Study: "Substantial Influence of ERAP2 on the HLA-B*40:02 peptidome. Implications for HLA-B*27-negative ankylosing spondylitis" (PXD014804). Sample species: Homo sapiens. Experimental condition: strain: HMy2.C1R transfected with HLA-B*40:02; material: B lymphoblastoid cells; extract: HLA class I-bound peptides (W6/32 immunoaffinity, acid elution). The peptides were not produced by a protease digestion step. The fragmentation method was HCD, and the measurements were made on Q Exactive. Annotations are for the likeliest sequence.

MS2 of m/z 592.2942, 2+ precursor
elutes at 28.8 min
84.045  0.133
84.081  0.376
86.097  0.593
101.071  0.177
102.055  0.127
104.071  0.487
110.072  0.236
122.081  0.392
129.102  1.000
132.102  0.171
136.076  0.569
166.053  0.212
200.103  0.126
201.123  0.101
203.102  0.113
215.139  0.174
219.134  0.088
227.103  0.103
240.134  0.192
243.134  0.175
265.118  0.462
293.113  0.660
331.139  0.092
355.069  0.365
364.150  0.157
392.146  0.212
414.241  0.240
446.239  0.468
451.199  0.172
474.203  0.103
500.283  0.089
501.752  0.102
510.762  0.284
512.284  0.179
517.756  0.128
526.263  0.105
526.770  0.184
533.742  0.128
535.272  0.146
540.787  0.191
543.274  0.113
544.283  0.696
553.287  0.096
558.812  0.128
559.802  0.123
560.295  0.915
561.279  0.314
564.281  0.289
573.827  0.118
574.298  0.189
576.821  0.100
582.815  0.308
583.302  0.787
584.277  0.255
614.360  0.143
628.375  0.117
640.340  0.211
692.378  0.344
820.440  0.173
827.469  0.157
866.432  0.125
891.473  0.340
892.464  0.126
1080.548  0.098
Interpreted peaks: [(166.053, "y1"), (451.199, "y3"), (564.281, "y4"), (692.378, "y5"), (820.440, "y6"), (891.473, "y7"), (446.239, "y7^2"), (510.762, "y8^2"), (293.113, "b2"), (364.150, "b3"), (500.283, "y4-CH4SO"), (628.375, "y5-CH4SO"), (827.469, "y7-CH4SO"), (414.241, "y7-CH4SO^2"), (501.752, "y8-H2O^2"), (474.203, "b4-H2O"), (265.118, "a2"), (560.295, "precursor-CH4SO^2"), (84.045, "immonium E-H2O"), (84.081, "immonium K-NH3"), (86.097, "immonium L/I"), (101.071, "immonium Q"), (102.055, "immonium E"), (136.076, "immonium Y")]
Possible peptides:
- YEAQKLERM[Oxidation] (confidence 0.99)
Molecular formula: C50H82N14O17S
Calculated mass: 1182.5703 Da
Mass error: +3.0 ppm
Share of listed intensity explained: 45%
Bond coverage: 7 of 8
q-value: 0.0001
Taxon: Homo sapiens
Observed mass: 1182.574 Da